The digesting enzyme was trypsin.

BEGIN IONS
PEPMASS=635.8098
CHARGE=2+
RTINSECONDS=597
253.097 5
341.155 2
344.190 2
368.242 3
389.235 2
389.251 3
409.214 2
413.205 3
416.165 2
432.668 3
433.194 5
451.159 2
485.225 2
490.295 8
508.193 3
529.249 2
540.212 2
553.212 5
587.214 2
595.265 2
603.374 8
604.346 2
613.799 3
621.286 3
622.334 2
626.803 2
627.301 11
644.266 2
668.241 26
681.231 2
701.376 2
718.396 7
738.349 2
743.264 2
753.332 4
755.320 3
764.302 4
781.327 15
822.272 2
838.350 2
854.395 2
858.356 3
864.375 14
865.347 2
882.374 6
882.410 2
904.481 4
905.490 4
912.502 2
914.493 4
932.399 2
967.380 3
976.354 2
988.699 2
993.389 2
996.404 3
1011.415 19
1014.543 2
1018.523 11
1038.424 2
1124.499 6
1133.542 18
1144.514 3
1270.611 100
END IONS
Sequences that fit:
- HDNWDLTELK: 0.99
Formula: C56H83N15O19 | Mass error: +4.8 ppm | Share of listed intensity explained: 75% | Cleavages seen: 9 of 9 | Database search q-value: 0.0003 | Observed mass: 1269.605 Da | Residues the ladder does not order: none
Fragment assignments:
1270.611 → precursor
668.241 → b5
1011.415 → b8
1133.542 → y9
781.327 → b6
864.375 → b7-H2O
1018.523 → y8
627.301 → precursor-NH3²⁺
603.374 → y5
490.295 → y4
718.396 → y6
882.374 → b7
1124.499 → b9
253.097 → b2
553.212 → b4
753.332 → a6
905.490 → y7 iso1
904.481 → y7
764.302 → b6-NH3
865.347 → b7-NH3
389.235 → y3
701.376 → y6-NH3
626.803 → precursor-H2O²⁺
993.389 → b8-H2O